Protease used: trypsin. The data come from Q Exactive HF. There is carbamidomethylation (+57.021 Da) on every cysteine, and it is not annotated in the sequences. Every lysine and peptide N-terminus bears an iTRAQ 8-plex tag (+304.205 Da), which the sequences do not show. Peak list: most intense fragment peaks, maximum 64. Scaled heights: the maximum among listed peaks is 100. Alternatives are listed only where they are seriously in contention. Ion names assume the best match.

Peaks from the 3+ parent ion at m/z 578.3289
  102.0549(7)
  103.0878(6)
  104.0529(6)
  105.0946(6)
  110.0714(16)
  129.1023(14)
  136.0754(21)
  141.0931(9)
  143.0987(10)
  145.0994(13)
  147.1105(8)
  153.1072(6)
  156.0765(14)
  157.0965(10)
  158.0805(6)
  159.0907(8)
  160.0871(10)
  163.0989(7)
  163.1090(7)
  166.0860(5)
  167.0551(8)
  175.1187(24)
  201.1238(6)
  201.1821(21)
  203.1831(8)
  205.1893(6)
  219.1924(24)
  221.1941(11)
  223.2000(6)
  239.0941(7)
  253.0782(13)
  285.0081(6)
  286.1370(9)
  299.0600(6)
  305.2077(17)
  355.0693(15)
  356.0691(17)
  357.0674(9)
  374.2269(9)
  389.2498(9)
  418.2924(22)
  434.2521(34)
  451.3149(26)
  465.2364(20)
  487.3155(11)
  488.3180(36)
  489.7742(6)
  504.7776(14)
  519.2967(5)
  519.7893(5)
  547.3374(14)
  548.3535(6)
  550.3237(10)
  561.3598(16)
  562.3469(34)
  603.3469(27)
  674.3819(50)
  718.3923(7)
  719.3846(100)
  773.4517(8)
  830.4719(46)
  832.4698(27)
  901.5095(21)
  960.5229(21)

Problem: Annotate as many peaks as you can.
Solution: 719.3846 = b4, 674.3819 = y6, 830.4719 = y8, 488.3180 = y4, 434.2521 = b1, 603.3469 = y5, 832.4698 = b5, 175.1187 = y1, 960.5229 = b7, 901.5095 = y9, 547.3374 = b2, 129.1023 = int(GV-28), 157.0965 = int(GV), 389.2498 = y3, 286.1370 = int(IGD), 773.4517 = y7, 102.0549 = imm E, 201.1238 = int(VT)

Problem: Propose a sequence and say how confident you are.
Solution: EIGDIAGVADVTIR, 99%

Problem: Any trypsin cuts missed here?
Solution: Zero.

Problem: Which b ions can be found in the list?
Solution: b1, b2, b4, b5 and b7.

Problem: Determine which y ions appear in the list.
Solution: y1, y3, y4, y5, y6, y7, y8 and y9.